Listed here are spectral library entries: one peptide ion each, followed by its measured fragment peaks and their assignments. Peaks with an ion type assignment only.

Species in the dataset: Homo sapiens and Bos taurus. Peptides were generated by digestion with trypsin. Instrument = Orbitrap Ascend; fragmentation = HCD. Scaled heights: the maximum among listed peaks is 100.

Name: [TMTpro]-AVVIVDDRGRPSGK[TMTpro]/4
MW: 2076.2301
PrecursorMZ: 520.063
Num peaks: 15
305.213 22 whole tag
354.553 29 y7^3
376.250 21 b1
392.893 100 y8^3
451.313 11 y1
462.601 9 b10^3
475.315 33 b2
531.329 13 y7^2
574.383 40 b3
580.328 21 y8-NH3^2
637.840 10 y9-NH3^2
692.425 16 y4
693.400 13 b10^2
901.551 34 b6
1016.588 14 b7
Match probability: 0.99

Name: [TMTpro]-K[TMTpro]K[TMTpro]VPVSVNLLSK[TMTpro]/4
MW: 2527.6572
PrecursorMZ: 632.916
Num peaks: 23
423.633 16 b3^3
451.315 23 y1
488.998 9 b5^3
518.014 16 b6^3
538.346 100 y2
551.029 18 b7^3
585.404 4 b2^2
589.051 87 b8^3
626.422 10 b3-NH3^2
626.748 71 b9^3
628.655 23 parent-NH3^4
634.941 9 b3^2
651.428 42 y3
664.442 26 b10^3
693.445 4 b11^3
693.785 8 b11^3 M+1
764.502 11 y4
776.509 6 b6^2
878.568 9 y5
883.069 15 b8^2
883.567 20 b8^2 M+1
939.634 5 b9^2
1260.782 4 y9
Match probability: 0.99